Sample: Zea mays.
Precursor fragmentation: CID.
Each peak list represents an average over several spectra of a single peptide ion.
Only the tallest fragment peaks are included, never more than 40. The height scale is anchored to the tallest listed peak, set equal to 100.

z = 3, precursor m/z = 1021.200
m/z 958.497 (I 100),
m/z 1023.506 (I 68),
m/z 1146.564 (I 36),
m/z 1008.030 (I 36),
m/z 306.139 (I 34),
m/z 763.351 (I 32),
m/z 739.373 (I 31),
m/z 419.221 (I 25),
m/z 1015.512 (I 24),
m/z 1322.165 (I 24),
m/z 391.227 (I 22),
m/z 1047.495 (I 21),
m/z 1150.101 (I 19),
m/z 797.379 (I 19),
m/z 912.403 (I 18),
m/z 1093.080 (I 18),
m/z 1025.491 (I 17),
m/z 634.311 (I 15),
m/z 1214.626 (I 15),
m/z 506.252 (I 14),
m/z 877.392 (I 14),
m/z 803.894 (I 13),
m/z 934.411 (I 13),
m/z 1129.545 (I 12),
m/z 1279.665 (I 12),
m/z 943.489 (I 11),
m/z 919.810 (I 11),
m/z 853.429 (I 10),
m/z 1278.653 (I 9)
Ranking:
1. YAAISQENGLVPIVEPEILLDGEHGIER [0.99]
Elemental formula: C136H217N35O45; Calculated mass: 3060.5768 Da; Intensity explained: 85%; Backbone bonds with an ion: 15 of 27
Fragment matches:
  306.139 b3
  391.227 a4
  419.221 b4
  506.252 b5
  634.311 b6
  739.373 y13++
  763.351 b7
  797.379 y7
  803.894 y14++
  853.429 y15++
  877.392 b8
  912.403 y8
  934.411 b9
  958.497 y17++
  1008.030 y18++
  1015.512 precursor-NH3+++
  1025.491 y9
  1047.495 b10
  1093.080 y20++
  1129.545 b11-NH3
  1146.564 b11
  1150.101 y21++
  1214.626 y22++
  1278.653 y23++
  1322.165 y24++